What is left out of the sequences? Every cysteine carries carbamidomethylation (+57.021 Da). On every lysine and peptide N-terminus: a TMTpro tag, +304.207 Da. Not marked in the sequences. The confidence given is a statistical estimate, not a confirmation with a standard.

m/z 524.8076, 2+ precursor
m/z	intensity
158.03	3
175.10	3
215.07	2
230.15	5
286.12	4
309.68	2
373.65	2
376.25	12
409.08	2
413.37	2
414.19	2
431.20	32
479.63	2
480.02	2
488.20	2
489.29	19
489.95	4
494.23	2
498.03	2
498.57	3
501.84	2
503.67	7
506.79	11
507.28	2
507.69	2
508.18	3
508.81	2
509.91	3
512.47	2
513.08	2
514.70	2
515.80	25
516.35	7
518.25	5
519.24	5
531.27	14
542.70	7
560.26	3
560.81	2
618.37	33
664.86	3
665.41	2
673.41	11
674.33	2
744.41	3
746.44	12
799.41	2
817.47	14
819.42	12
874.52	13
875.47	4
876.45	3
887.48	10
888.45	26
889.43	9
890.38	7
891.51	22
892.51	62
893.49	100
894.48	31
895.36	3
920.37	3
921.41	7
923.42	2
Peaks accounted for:
* 158.03 = y1-NH3
* 175.10 = y1
* 215.07 = y2-NH3
* 286.12 = y3-NH3
* 376.25 = b1
* 414.19 = y4-NH3
* 431.20 = y4
* 489.29 = b2
* 515.80 = parent-H2O 2+
* 560.26 = y5
* 618.37 = b3
* 673.41 = y6
* 674.33 = y6 iso1
* 746.44 = b4
* 817.47 = b5
* 874.52 = b6
* 875.47 = b6 iso1
Potential peptides:
1. AIEQAGR, high, 99%
Modifications: only the fixed ones | Calculated monoisotopic mass: 1047.5997 Da | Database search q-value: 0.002 | From protein: Ribose ABC transporter, periplasmic ribose-binding protein RbsB (KY5_6928, A0A291QKB2) | Species: Streptomyces formicae | Neutral mass: 1047.601 Da

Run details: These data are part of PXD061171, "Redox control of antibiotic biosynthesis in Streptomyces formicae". The sample analysed here came from Streptomyces formicae. Experimental condition: material: whole-cell biomass; medium: SFM agar; time: 5 days growth. The proteins underwent trypsin digestion. Instrument: Orbitrap Eclipse; fragmentation: CID. Fragment m/z values are accurate only to about 0.5.